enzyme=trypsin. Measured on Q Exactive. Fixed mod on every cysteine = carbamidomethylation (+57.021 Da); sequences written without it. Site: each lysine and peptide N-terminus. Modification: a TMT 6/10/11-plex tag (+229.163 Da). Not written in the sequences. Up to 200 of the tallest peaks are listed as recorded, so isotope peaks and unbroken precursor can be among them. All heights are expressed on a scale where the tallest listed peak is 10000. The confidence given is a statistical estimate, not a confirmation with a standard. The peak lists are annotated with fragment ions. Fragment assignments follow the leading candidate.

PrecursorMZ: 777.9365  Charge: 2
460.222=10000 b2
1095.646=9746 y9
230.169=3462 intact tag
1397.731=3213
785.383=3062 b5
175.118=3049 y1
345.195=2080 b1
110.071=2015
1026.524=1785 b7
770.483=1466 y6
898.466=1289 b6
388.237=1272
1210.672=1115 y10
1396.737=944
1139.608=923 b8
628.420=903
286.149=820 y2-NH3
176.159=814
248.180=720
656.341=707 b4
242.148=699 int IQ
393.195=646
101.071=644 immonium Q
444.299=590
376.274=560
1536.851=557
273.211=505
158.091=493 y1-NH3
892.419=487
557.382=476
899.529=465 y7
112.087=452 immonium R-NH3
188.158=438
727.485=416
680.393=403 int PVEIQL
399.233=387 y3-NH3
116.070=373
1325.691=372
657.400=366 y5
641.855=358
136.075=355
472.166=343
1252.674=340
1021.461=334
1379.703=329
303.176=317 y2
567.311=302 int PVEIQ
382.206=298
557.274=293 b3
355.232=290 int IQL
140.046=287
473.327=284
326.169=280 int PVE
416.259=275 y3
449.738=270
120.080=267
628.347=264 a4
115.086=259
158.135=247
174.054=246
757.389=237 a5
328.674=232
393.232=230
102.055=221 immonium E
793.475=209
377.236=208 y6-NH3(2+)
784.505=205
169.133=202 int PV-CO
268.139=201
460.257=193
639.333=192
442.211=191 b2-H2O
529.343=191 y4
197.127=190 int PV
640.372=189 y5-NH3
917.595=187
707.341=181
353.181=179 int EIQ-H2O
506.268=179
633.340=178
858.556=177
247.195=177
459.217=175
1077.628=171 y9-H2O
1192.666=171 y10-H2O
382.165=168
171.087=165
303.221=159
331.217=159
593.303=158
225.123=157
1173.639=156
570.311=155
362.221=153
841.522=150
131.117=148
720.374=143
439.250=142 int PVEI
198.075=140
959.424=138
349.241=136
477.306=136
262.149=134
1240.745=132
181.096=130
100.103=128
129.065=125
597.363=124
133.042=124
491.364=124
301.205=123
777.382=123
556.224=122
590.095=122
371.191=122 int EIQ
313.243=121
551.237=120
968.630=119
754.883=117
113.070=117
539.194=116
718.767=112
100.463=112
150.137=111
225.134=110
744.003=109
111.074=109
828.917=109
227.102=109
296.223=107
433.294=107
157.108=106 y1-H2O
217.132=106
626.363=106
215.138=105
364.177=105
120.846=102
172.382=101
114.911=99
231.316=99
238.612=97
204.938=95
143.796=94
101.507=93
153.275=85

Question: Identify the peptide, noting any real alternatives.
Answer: DDPVEIQLLQR (prob. 0.99)

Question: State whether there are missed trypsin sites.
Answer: No missed cleavages.

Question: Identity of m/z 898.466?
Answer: The m/z 898.466 peak is b6, meaning the first 6 residues (DDPVEI), charge 1+.